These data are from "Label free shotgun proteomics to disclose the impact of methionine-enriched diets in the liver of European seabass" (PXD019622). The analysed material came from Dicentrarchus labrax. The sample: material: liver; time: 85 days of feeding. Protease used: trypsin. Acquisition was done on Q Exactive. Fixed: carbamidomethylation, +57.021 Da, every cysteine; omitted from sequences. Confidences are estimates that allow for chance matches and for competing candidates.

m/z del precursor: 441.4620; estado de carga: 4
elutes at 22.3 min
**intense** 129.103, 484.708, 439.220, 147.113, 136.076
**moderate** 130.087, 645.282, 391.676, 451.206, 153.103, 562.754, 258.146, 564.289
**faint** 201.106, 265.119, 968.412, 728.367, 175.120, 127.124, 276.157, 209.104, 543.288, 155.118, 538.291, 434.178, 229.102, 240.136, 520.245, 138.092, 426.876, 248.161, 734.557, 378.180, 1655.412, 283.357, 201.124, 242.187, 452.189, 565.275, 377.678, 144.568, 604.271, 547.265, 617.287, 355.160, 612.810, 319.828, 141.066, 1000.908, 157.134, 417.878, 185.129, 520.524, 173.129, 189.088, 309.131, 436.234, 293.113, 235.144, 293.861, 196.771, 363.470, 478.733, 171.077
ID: TREEEHADVGTVYEK - 0.99
Mods: none
Chemical formula: C74H115N21O29
Error: +1.1 ppm
Matched intensity: 55%
Bonds covered: 8 of 14
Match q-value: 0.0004
Source protein: Drebrin (dbn1, A0A8P4KQN4)
Position in protein: 154-168
Measured neutral mass: 1761.819 Da
Peak labels: 129.103 [y1-H2O], 130.087 [y1-NH3], 136.076 [imm(Y)], 147.113 [y1], 258.146 [y2-H2O], 276.157 [y2], 391.676 [b6 2+], 439.220 [y3], 484.708 [b8 2+], 538.291 [y4], 562.754 [b10 2+], 604.271 [b11-H2O 2+], 617.287 [a5], 645.282 [b5], 968.412 [b8]